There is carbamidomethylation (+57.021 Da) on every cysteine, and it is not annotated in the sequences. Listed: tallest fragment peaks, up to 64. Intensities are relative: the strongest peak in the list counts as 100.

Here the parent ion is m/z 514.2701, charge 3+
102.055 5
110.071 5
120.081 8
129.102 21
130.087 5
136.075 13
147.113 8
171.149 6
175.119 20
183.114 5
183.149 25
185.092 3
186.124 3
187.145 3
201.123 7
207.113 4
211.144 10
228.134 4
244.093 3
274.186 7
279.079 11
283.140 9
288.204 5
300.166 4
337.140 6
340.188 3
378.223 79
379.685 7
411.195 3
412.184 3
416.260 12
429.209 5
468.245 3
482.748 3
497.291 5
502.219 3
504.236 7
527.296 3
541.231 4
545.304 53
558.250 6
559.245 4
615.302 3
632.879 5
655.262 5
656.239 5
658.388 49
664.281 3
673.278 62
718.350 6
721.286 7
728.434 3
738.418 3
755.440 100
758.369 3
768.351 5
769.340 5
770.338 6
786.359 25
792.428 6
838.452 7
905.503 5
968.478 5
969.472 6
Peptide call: NGKEEDIPLEQLR
Match probability: 0.99
Lower-ranked matches: none close
Chemical formula: C65H109N19O24 | Theoretical neutral mass: 1539.7893 Da | Matched intensity: 71% | Cleavages seen: 10 of 12 | Measured neutral mass: 1539.788 Da | Order taken from the database: N1-K3
Assigned peaks:
  175.119 y_1 +R
  288.204 y_2 +L
  416.260 y_3 +Q
  545.304 y_4 +E
  658.388 y_5 +L
  755.440 y_6 +P
  378.223 y_6^2+
  300.166 b_3 +NGK
  429.209 b_4 +E
  558.250 b_5 +E
  673.278 b_6 +D
  337.140 b_6^2+
  786.359 b_7 +I
  527.296 y_4-H2O
  738.418 y_6-NH3
  283.140 b_3-NH3
  411.195 b_4-H2O
  412.184 b_4-NH3
  655.262 b_6-H2O
  768.351 b_7-H2O
  769.340 b_7-NH3
  758.369 a_7
  183.149 int. IP-CO
  186.124 int. GK
  211.144 int. IP
  340.188 int. PLE
  468.245 int. PLEQ
  102.055 imm. E

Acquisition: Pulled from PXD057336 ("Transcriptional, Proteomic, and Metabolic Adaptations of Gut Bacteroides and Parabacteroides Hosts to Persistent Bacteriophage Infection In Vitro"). The digesting enzyme was trypsin. The mass spectrometer used was Orbitrap Exploris 480, with HCD as the fragmentation method.